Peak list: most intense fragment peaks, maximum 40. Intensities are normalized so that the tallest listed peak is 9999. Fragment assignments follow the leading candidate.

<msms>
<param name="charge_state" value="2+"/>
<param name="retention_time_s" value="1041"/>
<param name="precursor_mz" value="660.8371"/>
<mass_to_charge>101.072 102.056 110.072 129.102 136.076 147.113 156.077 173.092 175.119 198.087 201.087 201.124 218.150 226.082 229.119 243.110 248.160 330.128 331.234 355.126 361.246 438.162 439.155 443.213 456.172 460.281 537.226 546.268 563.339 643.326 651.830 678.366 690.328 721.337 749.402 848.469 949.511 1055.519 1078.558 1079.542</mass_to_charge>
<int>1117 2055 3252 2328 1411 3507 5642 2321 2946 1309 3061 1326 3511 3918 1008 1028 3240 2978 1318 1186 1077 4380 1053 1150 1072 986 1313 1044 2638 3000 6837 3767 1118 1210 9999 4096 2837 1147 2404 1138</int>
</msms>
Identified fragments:
101.072: a1
102.056: imm(E)
129.102: y1-H2O
147.113: y1
201.124: int TV
226.082: b2-NH3
243.110: b2
248.160: y2
355.126: b3-NH3
361.246: y3
456.172: b4-NH3
563.339: y5
651.830: precursor-H2O²⁺
678.366: y6
749.402: y7
848.469: y8
949.511: y9
1078.558: y10
Best hit: QNETVADTTLTK, 99%
Modifications: none | Elemental formula: C54H93N15O23 | Error: +2.1 ppm | Protein's organism: Homo sapiens | Observed mass: 1319.660 Da | Order not shown by the fragments: Q1-N2

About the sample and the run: The sample under study is from Homo sapiens. Conditions of this sample: run type: fraction series; strain: Hep3B; material: cells; health: hepatocellular carcinoma; method: Q Exactive, data-dependent LC-MS/MS; fraction: fraction 16. Ions fragmented via HCD.